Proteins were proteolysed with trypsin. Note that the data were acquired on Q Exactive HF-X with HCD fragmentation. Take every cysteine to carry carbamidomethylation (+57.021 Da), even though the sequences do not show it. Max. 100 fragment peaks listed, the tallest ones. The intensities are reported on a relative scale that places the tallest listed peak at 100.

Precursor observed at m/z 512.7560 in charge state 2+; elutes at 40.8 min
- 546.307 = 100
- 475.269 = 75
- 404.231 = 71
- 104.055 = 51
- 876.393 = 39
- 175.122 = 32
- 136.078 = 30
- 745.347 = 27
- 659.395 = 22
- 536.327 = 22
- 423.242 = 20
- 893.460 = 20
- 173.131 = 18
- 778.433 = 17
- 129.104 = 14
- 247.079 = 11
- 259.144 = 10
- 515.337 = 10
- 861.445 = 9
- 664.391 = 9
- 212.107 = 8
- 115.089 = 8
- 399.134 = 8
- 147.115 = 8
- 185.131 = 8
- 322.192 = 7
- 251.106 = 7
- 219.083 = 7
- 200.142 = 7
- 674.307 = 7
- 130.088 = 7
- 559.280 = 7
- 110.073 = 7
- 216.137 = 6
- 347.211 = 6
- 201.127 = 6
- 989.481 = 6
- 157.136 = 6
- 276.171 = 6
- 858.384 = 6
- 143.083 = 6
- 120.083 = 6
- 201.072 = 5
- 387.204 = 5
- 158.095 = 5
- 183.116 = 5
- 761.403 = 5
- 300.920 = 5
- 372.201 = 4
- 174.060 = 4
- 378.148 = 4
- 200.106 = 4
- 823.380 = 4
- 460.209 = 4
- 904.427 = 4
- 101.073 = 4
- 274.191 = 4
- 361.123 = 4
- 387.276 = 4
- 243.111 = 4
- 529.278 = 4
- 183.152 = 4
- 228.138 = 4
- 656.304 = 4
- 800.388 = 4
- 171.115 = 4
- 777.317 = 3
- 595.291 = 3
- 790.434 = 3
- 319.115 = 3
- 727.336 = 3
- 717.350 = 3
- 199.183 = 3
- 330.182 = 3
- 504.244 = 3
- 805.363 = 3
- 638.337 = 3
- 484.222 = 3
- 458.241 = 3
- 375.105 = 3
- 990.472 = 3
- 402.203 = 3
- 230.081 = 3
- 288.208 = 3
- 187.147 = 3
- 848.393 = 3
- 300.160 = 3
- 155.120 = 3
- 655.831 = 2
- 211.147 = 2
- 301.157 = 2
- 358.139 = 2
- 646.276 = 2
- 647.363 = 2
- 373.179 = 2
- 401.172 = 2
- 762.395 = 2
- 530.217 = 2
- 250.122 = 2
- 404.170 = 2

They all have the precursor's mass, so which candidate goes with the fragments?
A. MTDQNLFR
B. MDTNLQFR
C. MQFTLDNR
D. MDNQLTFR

Option: D; peptide: MDNQLTFR.

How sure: 0.99
What each peak is:
101.073 imm Q
104.055 imm M
120.083 imm F
158.095 y1-NH3
175.122 y1
219.083 a2
247.079 b2
322.192 y2
358.139 int. DNQ
361.123 b3
423.242 y3
504.244 precursor-NH3++
536.327 y4
647.363 y5-NH3
664.391 y5
761.403 y6-NH3
778.433 y6
893.460 y7